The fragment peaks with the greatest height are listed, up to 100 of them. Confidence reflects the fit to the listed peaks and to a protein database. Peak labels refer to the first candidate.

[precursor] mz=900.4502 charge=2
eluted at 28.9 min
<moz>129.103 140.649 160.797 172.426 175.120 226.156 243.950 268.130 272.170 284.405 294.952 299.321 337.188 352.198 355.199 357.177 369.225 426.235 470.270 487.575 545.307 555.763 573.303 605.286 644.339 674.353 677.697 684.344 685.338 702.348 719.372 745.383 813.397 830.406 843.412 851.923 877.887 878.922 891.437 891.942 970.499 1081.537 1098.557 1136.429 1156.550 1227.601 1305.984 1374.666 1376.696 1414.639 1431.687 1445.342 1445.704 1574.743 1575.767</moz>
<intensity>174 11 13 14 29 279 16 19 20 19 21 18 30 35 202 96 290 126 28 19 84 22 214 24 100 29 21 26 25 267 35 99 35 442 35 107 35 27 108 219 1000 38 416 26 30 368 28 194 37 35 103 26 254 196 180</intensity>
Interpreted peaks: y1 (175.120); y2 (272.170); y3 (369.225); y4 (470.270); y6 (644.339); y7 (745.383); y9 (970.499); y10 (1098.557); y11 (1227.601); y12 (1374.666); y13 (1445.704); y14 (1574.743); y15++ (851.923); b2 (226.156); b3 (355.199); b4 (426.235); b5 (573.303); b6 (702.348); b7 (830.406); b10 (1156.550); b13 (1431.687); b15++ (813.397); y3-NH3 (352.198); y10-NH3 (1081.537); y15-NH3++ (843.412); b3-H2O (337.188); b6-H2O (684.344); b13-NH3 (1414.639); a5 (545.307); a6 (674.353); parent-H2O++ (891.437); parent-NH3++ (891.942)
Assignment: PKEAFEQPQTSSTPPR (confidence 0.99)
Chemical formula: C78H122N22O27 | Precursor error: +0.5 ppm | Explained intensity: 86% | Bonds covered: 13 of 15 | Source protein: Dual specificity mitogen-activated protein kinase kinase 6 (MAP2K6, P52564) | Species: Homo sapiens | Neutral mass: 1798.886 Da

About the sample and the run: The sample comes from Homo sapiens. The technique used to fragment the peptides was HCD.